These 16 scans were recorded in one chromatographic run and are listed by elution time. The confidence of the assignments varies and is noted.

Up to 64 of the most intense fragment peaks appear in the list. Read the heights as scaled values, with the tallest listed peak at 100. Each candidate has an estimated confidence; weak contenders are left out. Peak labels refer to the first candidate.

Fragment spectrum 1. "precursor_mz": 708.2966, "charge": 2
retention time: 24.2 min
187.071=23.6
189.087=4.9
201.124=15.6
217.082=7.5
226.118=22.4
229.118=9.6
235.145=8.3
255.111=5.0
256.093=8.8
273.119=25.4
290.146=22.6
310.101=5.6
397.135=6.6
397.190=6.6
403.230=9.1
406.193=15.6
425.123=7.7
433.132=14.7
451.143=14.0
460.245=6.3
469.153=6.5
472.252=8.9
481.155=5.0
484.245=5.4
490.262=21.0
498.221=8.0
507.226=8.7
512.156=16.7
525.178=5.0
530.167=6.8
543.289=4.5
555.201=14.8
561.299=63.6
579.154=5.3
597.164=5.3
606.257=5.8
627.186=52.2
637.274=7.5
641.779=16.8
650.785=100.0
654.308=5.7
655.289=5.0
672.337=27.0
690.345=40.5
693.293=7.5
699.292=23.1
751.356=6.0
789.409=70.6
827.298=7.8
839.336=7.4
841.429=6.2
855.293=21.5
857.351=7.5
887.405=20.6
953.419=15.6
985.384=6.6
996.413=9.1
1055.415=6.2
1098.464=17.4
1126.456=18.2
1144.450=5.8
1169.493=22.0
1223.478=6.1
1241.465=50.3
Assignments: 290.146 (y2); 403.230 (y3); 490.262 (y4); 561.299 (y5); 690.345 (y6); 789.409 (y7); 650.785 (y12++); 187.071 (b2); 425.123 (b4); 512.156 (b5); 627.186 (b6); 855.293 (b8); 1126.456 (b11); 273.119 (y2-NH3); 472.252 (y4-H2O); 543.289 (y5-H2O); 672.337 (y6-H2O); 887.405 (y8-NH3); 606.257 (y11-H2O++); 641.779 (y12-H2O++); 256.093 (b3-H2O); 1223.478 (b12-H2O); 397.135 (a4); 827.298 (a8); 699.292 (parent-H2O++); 201.124 (internal SL); 229.118 (internal VE); 310.101 (internal ASE[+21.9819])
Rank 1: DASESDVEASLDR with a sodium ion in place of a proton (+21.982 Da) (unlocalised) - 90%

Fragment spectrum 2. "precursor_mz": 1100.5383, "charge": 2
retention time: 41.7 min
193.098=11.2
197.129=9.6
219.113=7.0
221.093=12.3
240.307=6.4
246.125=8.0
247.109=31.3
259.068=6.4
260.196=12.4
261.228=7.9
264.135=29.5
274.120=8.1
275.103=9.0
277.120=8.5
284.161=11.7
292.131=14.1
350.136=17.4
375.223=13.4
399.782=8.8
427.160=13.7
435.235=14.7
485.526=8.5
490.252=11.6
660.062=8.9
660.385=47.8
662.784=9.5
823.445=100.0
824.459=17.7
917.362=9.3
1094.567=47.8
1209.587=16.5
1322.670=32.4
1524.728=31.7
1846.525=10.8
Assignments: 435.235 (y3); 660.385 (y5); 823.445 (y6); 1094.567 (y9); 1209.587 (y10); 1322.670 (y11); 1524.728 (y13); 292.131 (b2); 274.120 (b2-H2O); 275.103 (b2-NH3); 264.135 (a2); 197.129 (internal PV); 284.161 (internal SPV)
Rank 1: QYTSPVSDLDGVDYPKPYR - 90%
Calculated mass: 2199.0484 Da
Bonds covered: 8 of 18
Specificity: one end was not made by the enzyme

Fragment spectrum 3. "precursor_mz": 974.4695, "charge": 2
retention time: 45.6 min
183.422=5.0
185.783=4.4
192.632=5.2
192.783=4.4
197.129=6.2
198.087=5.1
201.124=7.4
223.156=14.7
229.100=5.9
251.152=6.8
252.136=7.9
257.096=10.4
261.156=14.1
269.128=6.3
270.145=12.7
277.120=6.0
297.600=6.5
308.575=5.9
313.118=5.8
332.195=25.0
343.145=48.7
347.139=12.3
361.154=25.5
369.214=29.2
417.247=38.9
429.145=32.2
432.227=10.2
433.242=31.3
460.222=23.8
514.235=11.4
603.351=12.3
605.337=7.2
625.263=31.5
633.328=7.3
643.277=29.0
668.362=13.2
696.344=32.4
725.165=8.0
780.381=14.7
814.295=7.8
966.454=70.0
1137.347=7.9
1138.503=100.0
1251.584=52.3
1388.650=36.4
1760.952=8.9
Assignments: 417.247 (y3); 633.328 (y5); 780.381 (y6); 966.454 (y8); 1138.503 (y10); 1251.584 (y11); 1388.650 (y12); 201.124 (b2); 361.154 (b3); 460.222 (b4); 696.344 (b6); 343.145 (b3-H2O); 432.227 (a4); 223.156 (internal HI-CO); 251.152 (internal HI); 277.120 (internal EF); 347.139 (internal SC[+57.0215]V)
Rank 1: ISC[+57.0215]VVHIGDGEFTDIER via the M+1 peak - 99%
Calculated mass: 1945.9204 Da
Bonds covered: 10 of 16

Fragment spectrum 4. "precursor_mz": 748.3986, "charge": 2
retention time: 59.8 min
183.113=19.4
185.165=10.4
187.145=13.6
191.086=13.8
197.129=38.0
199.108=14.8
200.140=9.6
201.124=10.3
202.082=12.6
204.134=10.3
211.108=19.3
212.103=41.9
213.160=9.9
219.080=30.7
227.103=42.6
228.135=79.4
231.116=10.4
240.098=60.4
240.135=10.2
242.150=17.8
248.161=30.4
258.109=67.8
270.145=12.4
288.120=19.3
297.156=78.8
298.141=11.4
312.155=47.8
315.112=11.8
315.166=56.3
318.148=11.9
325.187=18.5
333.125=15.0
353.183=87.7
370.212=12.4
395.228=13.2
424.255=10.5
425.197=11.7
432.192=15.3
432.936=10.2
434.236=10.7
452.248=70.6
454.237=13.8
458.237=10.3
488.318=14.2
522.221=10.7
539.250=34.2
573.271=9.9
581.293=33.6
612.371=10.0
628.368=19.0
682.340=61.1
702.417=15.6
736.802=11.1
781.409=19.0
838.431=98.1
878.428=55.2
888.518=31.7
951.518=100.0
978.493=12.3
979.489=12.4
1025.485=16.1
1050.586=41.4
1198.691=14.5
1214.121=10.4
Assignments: 248.161 (y2); 395.228 (y3); 452.248 (y4); 581.293 (y5); 682.340 (y6); 781.409 (y7); 838.431 (y8); 951.518 (y9); 1050.586 (y10); 228.135 (b2); 315.166 (b3); 434.236 (y4-H2O); 211.108 (b2-NH3); 297.156 (b3-H2O); 298.141 (b3-NH3); 200.140 (a2); 183.113 (internal VT-H2O); 185.165 (internal VI-CO); 191.086 (internal SM-CO); 201.124 (internal VT); 202.082 (internal NS); 213.160 (internal VI); 219.080 (internal SM); 231.116 (internal MV); 288.120 (internal TEG); 315.112 (internal NSM-H2O); 318.148 (internal SMV); 333.125 (internal NSM); 432.192 (internal NSMV)
Rank 1: LNSMVIGVTEGFTK - 99%
Calculated mass: 1494.7752 Da
Bonds covered: 11 of 13
Specificity: one end was not made by the enzyme

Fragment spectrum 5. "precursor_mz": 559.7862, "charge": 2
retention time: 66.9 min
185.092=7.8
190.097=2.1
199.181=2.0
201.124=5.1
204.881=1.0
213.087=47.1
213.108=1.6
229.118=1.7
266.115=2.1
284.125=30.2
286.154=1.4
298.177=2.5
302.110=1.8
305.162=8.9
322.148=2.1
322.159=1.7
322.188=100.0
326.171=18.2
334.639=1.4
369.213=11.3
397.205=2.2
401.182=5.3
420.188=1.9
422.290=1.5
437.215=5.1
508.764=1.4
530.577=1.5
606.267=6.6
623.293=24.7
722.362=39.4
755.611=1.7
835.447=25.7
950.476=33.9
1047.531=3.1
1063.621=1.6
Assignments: 322.188 (y2); 437.215 (y3); 623.293 (y4); 722.362 (y5); 835.447 (y6); 950.476 (y7); 1047.531 (y8); 284.125 (b3); 397.205 (b4); 305.162 (y2-NH3); 420.188 (y3-NH3); 606.267 (y4-NH3); 266.115 (b3-H2O); 369.213 (a4); 185.092 (internal PD-CO); 201.124 (internal DI-CO); 213.087 (internal PD); 229.118 (internal DI); 286.154 (internal VW); 326.171 (internal PDI); 401.182 (internal VWD)
Rank 1: APDIVWDFR - 99%
Calculated mass: 1117.5556 Da
Bonds covered: 7 of 8
Specificity: one end was not made by the enzyme

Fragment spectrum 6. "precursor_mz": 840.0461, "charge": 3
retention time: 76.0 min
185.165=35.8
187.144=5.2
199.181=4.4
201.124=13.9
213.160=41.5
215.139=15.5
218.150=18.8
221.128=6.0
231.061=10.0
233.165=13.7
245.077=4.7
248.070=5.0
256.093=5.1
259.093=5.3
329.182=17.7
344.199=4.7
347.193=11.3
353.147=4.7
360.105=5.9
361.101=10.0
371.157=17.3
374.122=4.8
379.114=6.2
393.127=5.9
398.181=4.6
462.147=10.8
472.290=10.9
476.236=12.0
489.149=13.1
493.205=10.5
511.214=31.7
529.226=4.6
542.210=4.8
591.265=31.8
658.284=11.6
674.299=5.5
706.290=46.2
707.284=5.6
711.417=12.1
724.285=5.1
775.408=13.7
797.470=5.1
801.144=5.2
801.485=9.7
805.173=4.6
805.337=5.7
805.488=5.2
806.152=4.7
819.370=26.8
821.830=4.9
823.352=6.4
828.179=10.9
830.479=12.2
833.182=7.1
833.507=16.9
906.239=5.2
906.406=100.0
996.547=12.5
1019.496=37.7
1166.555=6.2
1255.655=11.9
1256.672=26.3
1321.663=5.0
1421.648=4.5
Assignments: 218.150 (y2); 347.193 (y3); 476.236 (y4); 706.290 (y6); 819.370 (y7); 906.406 (y8); 1019.496 (y9); 1166.555 (y10); 213.160 (b2); 344.199 (b3); 591.265 (b5); 823.352 (b7); 201.124 (y2-NH3); 329.182 (y3-H2O); 1421.648 (y13-H2O); 805.337 (b7-H2O); 185.165 (a2); 231.061 (internal DD); 245.077 (internal DE); 248.070 (internal SC[+57.0215]); 259.093 (internal EE); 360.105 (internal DDE); 361.101 (internal MSC[+57.0215]-H2O); 371.157 (internal PASD); 374.122 (internal DEE); 379.114 (internal MSC[+57.0215]); 393.127 (internal C[+57.0215]MT); 489.149 (internal DDEE); 529.226 (internal PASDGT)
Rank 1: LVMSC[+57.0215]MTPASDGTFISIDDEEAK via the M+1 peak - 99%
Calculated mass: 2516.1121 Da
Bonds covered: 12 of 22

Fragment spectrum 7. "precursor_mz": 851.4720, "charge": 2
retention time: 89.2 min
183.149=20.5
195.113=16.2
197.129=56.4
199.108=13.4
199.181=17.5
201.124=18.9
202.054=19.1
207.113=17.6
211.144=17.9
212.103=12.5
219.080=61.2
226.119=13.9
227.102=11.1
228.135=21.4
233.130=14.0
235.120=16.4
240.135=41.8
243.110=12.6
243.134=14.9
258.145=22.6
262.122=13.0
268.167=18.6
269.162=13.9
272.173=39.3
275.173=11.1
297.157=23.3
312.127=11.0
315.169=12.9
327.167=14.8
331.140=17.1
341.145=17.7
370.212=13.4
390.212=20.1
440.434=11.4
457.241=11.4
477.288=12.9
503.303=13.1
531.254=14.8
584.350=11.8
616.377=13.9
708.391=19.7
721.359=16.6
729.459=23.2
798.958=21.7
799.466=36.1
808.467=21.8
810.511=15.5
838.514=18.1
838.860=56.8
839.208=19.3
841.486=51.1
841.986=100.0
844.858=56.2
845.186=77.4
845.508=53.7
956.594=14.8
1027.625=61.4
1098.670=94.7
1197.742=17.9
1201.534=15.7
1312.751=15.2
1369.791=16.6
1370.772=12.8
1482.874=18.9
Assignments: 390.212 (y3); 503.303 (y4); 616.377 (y5); 729.459 (y6); 956.594 (y8); 1027.625 (y9); 1098.670 (y10); 1197.742 (y11); 1312.751 (y12); 1369.791 (y13); 1482.874 (y14); 219.080 (b2); 810.511 (y7-H2O); 268.167 (b3-CH4SO); 841.986 (parent-H2O++); 370.212 (internal VAAQ)
Rank 1: AM[+15.9949]LGDVAAQVLLLQSR via the M+1 peak - 99%
Calculated mass: 1699.9291 Da
Bonds covered: 11 of 15

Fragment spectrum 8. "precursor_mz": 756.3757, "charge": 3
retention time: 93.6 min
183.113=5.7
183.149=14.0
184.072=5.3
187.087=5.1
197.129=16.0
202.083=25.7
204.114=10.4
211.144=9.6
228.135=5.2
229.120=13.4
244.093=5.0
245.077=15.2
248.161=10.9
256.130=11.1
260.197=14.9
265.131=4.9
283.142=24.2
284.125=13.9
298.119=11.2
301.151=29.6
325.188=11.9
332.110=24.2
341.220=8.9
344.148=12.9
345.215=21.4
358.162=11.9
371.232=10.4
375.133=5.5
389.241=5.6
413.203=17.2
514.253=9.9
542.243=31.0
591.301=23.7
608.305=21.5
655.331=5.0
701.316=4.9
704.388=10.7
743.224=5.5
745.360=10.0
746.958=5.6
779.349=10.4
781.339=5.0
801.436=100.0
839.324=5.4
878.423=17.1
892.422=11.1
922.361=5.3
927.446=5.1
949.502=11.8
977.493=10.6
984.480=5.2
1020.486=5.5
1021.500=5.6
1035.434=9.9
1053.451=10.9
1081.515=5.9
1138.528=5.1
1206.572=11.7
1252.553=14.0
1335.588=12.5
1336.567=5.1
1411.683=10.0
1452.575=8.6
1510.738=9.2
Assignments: 260.197 (y2); 389.241 (y3); 591.301 (y5); 704.388 (y6); 801.436 (y7); 1411.683 (y12); 1510.738 (y13); 927.446 (y16++); 202.083 (b2); 301.151 (b3); 1252.553 (b11); 371.232 (y3-H2O); 184.072 (b2-H2O); 283.142 (b3-H2O); 284.125 (b3-NH3); 1335.588 (b12-H2O); 1336.567 (b12-NH3); 332.110 (internal SDE); 344.148 (internal DEV); 358.162 (internal IDE); 413.203 (internal PLSD); 542.243 (internal PLSDE); 655.331 (internal PLSDEI)
Rank 1: NSVIDEVVVC[+57.0215]DTIPLSDEIK, carrying a sodium ion in place of a proton (+21.982 Da) at an undetermined site - 90%

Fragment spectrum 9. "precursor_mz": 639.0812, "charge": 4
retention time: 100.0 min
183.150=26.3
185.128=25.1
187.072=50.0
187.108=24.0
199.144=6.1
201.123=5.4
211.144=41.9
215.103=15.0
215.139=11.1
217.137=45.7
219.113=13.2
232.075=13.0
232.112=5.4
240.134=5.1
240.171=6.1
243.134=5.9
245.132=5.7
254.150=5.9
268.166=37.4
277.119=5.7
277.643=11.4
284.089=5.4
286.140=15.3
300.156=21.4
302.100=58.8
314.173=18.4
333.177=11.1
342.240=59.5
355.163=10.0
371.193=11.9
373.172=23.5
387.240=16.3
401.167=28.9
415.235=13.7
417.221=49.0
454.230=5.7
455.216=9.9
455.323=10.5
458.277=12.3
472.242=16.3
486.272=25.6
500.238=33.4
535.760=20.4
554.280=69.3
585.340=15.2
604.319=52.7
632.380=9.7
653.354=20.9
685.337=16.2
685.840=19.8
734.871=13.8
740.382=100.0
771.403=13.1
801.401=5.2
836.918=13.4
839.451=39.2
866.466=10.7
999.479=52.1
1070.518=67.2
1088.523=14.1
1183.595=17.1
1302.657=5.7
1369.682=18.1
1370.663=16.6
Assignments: 417.221 (y4); 554.280 (y5); 277.643 (y5++); 653.354 (y6); 740.382 (y7); 839.451 (y8); 999.479 (y9); 1070.518 (y10); 535.760 (y10++); 1183.595 (y11); 685.337 (y13++); 734.871 (y14++); 187.072 (b2); 302.100 (b3); 401.167 (b4); 500.238 (b5); 866.466 (b9); 284.089 (b3-H2O); 373.172 (a4); 472.242 (a5); 185.128 (internal IA); 187.108 (internal VS); 199.144 (internal VV); 215.103 (internal DV); 215.139 (internal EI-CO); 219.113 (internal FA); 232.075 (internal AC[+57.0215]); 243.134 (internal EI); 254.150 (internal VPG); 268.166 (internal PGL); 286.140 (internal VGE); 300.156 (internal GEI); 314.173 (internal DVV); 371.193 (internal GEIA); 415.235 (internal PGLF); 486.272 (internal PGLFA); 585.340 (internal PGLFAV); 685.840 (y13++ isotope)
Rank 1: GEDVVVPGLFAVGEIAC[+57.0215]VSVHGANR via the M+1 peak - 99%
Calculated mass: 2551.2853 Da
Bonds covered: 15 of 24

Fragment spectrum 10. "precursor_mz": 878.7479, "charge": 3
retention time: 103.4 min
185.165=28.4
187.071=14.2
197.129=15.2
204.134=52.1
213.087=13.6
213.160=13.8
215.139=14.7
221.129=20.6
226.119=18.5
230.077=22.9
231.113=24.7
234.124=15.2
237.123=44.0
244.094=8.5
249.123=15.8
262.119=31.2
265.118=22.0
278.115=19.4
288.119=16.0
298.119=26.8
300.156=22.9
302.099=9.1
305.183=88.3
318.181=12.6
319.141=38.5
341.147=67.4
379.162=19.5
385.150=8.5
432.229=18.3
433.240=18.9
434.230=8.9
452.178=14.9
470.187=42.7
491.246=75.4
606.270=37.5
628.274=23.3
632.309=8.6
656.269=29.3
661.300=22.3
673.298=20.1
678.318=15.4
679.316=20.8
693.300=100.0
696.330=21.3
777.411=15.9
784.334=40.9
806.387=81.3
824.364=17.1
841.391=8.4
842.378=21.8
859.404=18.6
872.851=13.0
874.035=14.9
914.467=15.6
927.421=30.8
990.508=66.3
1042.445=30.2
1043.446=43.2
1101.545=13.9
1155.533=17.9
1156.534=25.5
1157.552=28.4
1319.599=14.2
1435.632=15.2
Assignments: 204.134 (y2); 305.183 (y3); 434.230 (y4); 491.246 (y5); 606.270 (y6); 693.300 (y7); 806.387 (y8); 990.508 (y10); 265.118 (b2); 379.162 (b3); 696.330 (b6); 859.404 (b7); 1101.545 (y11-NH3); 678.318 (b6-H2O); 679.316 (b6-NH3); 841.391 (b7-H2O); 842.378 (b7-NH3); 237.123 (a2); 187.071 (internal GE); 226.119 (internal PAG); 234.124 (internal NF-CO); 244.094 (internal AGD); 262.119 (internal NF); 278.115 (internal YN); 288.119 (internal GET); 302.099 (internal GDE); 318.181 (internal FGL); 319.141 (internal NFG); 341.147 (internal PAGD); 470.187 (internal PAGDE); 656.269 (internal PAGDEW)
Rank 1: TYNFGLYPAGDEWQLALSDGETGK via the M+2 peak - 99%
Calculated mass: 2631.2129 Da
Bonds covered: 12 of 23

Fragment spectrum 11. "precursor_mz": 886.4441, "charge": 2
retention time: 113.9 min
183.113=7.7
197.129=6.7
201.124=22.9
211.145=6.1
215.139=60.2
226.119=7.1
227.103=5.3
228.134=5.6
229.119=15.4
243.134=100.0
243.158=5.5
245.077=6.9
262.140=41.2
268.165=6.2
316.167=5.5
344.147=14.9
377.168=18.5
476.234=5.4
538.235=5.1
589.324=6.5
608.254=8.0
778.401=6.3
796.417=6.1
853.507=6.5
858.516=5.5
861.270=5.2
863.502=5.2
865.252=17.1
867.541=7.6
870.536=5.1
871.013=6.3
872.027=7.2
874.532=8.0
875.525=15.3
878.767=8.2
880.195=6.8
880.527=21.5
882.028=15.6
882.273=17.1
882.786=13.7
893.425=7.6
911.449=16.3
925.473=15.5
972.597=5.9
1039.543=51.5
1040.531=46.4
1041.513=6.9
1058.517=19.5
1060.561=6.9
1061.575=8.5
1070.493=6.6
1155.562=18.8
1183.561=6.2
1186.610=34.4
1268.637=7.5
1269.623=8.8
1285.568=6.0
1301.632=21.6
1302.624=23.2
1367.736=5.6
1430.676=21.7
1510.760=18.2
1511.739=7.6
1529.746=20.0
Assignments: 262.140 (y2); 377.168 (y3); 476.234 (y4); 589.324 (y5); 1301.632 (y11); 1430.676 (y12); 1529.746 (y13); 243.134 (b2); 608.254 (b5); 1070.493 (b9); 1183.561 (b10); 1510.760 (b13); 1511.739 (y13-H2O); 215.139 (a2); 316.167 (internal FPA); 1302.624 (y11 isotope)
Rank 1: IEVEDFPAFILVDDK, carrying a sodium ion in place of a proton (+21.982 Da) at an undetermined site - 90%

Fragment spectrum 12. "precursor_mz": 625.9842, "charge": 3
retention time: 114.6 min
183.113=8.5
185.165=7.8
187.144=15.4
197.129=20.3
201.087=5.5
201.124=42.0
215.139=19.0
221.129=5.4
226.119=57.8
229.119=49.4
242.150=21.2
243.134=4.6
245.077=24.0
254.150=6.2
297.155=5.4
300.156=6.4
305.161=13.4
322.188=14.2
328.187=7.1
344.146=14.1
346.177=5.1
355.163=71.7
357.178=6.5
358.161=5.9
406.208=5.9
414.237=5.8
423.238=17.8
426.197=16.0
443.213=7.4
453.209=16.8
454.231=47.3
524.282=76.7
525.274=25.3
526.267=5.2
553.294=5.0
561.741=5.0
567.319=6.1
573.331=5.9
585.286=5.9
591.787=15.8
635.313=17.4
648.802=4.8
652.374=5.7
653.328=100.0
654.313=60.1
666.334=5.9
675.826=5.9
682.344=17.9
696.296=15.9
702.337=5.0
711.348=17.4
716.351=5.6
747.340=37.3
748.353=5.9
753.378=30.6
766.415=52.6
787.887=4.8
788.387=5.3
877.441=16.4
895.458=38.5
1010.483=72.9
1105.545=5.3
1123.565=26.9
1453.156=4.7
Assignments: 322.188 (y2); 423.238 (y3); 524.282 (y4); 653.328 (y5); 766.415 (y6); 895.458 (y7); 1010.483 (y8); 1123.565 (y9); 526.267 (y13+++); 229.119 (b2); 300.156 (b3); 525.274 (b5); 654.313 (b6); 753.378 (b7); 305.161 (y2-NH3); 406.208 (y3-NH3); 635.313 (y5-H2O); 877.441 (y7-H2O); 1105.545 (y9-H2O); 201.124 (a2); 201.087 (internal EA); 215.139 (internal EL-CO); 226.119 (internal PQ); 243.134 (internal EL); 245.077 (internal DE); 297.155 (internal APQ); 328.187 (internal VID); 355.163 (internal PQE); 357.178 (internal QEV); 358.161 (internal IDE); 426.197 (internal EAPQ); 454.231 (internal PQEV); 567.319 (internal PQEVI); 682.344 (internal PQEVID)
Rank 1: VEAPQEVIDELETTFR - 99%
Calculated mass: 1874.9262 Da
Bonds covered: 12 of 15
Specificity: one end was not made by the enzyme

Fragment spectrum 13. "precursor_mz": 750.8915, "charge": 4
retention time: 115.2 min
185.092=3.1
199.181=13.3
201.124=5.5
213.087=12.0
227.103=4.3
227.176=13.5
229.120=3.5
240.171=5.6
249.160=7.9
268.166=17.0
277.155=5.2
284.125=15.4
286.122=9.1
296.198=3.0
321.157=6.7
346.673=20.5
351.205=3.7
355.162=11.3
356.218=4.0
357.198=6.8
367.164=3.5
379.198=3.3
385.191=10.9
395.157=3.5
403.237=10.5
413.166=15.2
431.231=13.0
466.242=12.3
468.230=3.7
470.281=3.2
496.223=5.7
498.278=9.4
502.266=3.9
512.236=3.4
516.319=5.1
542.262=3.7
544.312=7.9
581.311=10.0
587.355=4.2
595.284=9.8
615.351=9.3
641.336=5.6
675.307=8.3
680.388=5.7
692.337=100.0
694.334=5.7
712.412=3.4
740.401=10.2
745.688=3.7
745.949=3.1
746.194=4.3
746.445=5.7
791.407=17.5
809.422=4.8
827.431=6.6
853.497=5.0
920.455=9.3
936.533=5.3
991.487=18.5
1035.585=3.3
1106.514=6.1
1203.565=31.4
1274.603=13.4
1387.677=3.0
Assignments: 466.242 (y3); 595.284 (y4); 692.337 (y5); 346.673 (y5++); 791.407 (y6); 920.455 (y7); 991.487 (y8); 1106.514 (y9); 1203.565 (y10); 1274.603 (y11); 1387.677 (y12); 227.176 (b2); 356.218 (b3); 641.336 (b6); 740.401 (b7); 321.157 (y2-NH3); 675.307 (y5-NH3); 936.533 (b9-H2O); 1035.585 (b10-H2O); 199.181 (a2); 712.412 (a7); 185.092 (internal PD-CO); 201.124 (internal TV); 213.087 (internal PD); 227.103 (internal EP); 229.120 (internal VE); 249.160 (internal LY-CO); 268.166 (internal PGL); 277.155 (internal LY); 284.125 (internal EPG); 286.122 (internal PGM); 355.162 (internal PEQ); 385.191 (internal PGMV); 413.166 (internal PDAE); 431.231 (internal PGLY); 498.278 (internal PGMVL); 512.236 (internal PDAEV); 544.312 (internal PGLYI); 615.351 (internal PGLYIA)
Rank 1: ILEPGMVLTVEPGLYIAPDAEVPEQYR via the M+1 peak - 99%
Calculated mass: 2998.5362 Da
Bonds covered: 14 of 26

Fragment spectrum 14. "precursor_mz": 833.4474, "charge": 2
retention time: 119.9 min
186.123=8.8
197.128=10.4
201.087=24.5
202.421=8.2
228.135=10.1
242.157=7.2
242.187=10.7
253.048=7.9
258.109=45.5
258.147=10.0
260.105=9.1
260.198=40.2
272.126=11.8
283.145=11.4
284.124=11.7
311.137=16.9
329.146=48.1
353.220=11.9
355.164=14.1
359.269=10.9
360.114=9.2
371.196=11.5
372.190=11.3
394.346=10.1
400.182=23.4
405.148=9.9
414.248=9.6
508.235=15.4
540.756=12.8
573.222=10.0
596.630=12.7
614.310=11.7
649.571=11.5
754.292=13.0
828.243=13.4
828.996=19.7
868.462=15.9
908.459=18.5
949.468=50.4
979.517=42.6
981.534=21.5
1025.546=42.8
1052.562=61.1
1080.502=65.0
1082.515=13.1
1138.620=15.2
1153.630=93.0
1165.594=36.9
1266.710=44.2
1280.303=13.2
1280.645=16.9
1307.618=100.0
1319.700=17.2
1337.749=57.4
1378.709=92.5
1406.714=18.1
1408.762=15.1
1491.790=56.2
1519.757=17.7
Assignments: 260.198 (y2); 359.269 (y3); 868.462 (y7); 981.534 (y8); 1052.562 (y9); 1153.630 (y10); 1266.710 (y11); 1337.749 (y12); 1408.762 (y13); 258.109 (b3); 329.146 (b4); 400.182 (b5); 614.310 (b7); 949.468 (b10); 1080.502 (b11); 1307.618 (b13); 1406.714 (b14); 1519.757 (b15); 242.187 (y2-H2O); 311.137 (b4-H2O); 372.190 (a5); 1378.709 (a14); 1491.790 (a15); 201.087 (internal AE); 228.135 (internal IN); 272.126 (internal AEA)
Rank 1: GAEAALTALEMINVLK plus a sodium ion in place of a proton (+21.982 Da), site not determined - 90%

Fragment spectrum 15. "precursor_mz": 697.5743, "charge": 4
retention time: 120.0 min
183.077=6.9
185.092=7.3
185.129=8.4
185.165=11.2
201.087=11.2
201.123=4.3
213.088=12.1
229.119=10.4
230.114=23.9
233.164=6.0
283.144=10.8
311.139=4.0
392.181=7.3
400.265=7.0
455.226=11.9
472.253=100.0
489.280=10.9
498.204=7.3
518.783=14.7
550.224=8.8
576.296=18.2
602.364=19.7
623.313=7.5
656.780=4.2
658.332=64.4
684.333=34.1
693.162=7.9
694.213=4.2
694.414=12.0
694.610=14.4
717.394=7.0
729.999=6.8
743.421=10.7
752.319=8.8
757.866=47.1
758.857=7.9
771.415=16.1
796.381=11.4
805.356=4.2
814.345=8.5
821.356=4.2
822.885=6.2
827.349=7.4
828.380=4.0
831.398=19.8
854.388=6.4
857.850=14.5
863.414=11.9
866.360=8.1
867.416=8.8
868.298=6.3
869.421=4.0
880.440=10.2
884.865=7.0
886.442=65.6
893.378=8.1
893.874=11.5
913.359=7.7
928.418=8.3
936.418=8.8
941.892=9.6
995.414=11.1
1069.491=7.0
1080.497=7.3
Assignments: 489.280 (y5); 602.364 (y6); 717.394 (y7); 518.783 (y9++); 576.296 (y10++); 684.333 (y12++); 757.866 (y13++); 831.398 (y14++); 796.381 (y20+++); 201.087 (b2); 472.253 (y5-NH3); 822.885 (y14-NH3++); 183.077 (b2-H2O); 995.414 (b9-H2O); 392.181 (internal YDL); 550.224 (internal DRYD)
Rank 1: EAAESLFENLFFSEDRYDLSAVGR + a sodium ion in place of a proton (+21.982 Da) (site open) - 40%

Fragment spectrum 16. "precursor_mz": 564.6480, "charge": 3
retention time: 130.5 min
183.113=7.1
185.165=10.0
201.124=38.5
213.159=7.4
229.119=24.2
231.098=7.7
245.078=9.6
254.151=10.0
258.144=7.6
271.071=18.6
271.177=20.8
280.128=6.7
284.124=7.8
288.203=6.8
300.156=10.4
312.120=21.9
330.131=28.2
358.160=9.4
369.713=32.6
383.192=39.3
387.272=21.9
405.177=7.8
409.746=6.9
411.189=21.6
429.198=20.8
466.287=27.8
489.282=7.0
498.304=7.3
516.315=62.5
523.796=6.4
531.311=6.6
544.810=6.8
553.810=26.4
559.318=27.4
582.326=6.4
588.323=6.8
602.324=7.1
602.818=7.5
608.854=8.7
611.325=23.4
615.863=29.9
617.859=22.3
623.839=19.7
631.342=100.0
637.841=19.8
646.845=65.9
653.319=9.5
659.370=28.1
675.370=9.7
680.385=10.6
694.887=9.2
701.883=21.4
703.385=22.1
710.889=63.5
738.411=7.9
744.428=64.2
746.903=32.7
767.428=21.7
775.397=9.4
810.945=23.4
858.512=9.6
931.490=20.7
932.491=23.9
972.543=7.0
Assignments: 531.311 (y5); 675.370 (y13++); 710.889 (y14++); 767.428 (y15++); 810.945 (y16++); 258.144 (y2-H2O); 701.883 (y14-H2O++); 254.151 (b3-H2O)
Rank 1: ASLADIIVLAGVVGVEK with a calcium ion in place of two protons (+37.947 Da) (unlocalised) - 35%

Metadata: Recorded for this sample: organism: Escherichia coli prey with Bdellovibrio bacteriovorus predator; strain: B. bacteriovorus HD100 Δbd0875 on E. coli S17-1; material: empty bdelloplasts enriched by Percoll gradient; genotype: predator deletion of bd0875 (MIDAS adhesin). The protease used was trypsin. Instrument: Q Exactive, HCD.